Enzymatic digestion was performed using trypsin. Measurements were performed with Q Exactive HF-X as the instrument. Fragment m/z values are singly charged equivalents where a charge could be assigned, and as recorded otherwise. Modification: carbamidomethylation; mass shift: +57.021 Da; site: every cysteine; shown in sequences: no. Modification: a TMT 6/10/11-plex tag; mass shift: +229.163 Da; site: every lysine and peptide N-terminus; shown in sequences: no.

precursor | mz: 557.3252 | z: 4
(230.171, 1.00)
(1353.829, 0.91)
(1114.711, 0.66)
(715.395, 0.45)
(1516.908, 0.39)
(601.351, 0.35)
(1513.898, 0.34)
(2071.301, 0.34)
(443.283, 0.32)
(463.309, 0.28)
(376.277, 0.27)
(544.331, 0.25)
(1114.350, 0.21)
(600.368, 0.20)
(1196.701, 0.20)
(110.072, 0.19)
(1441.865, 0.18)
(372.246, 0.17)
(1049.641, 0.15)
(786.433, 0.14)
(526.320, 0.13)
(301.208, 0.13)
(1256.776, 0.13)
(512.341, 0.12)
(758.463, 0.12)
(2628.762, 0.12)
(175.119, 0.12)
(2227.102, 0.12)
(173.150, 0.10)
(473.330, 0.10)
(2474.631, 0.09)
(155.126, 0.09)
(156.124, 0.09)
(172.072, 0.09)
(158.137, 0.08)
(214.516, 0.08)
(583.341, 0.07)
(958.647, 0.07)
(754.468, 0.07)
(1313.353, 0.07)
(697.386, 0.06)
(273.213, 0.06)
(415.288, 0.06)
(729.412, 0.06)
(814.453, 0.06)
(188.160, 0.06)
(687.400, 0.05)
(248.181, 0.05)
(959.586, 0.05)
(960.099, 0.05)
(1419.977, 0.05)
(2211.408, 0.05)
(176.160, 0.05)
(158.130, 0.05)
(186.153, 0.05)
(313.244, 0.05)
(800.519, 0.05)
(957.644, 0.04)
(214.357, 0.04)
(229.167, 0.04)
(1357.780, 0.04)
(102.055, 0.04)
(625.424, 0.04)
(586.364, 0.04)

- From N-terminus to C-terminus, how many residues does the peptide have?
  Length: 16 residues.

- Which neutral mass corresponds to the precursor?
  Using (m/z − 1.00728) × 4, the mass is 2225.272 Da.

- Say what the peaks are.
  376.277 y1 +K; 463.309 y2 +S; 600.368 y3 +H; 729.412 y4 +E; 1256.776 y7 +GKL; 1353.829 y8 +P; 301.208 b1 +A; 372.246 b2 +A; 443.283 b3 +A; 544.331 b4 +T; 601.351 b5 +G; 715.395 b6 +N; 786.433 b7 +A; 526.320 b4-H2O; 583.341 b5-H2O; 697.386 b6-H2O; 273.213 a1; 415.288 a3; 687.400 a6; 172.072 internal-GN; 512.341 internal-PGK; 625.424 internal-PGKL; 754.468 internal-PGKLE; 102.055 E immonium; 110.072 H immonium; 230.171 cleaved tag

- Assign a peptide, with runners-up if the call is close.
  AAATGNASPGKLEHSK - high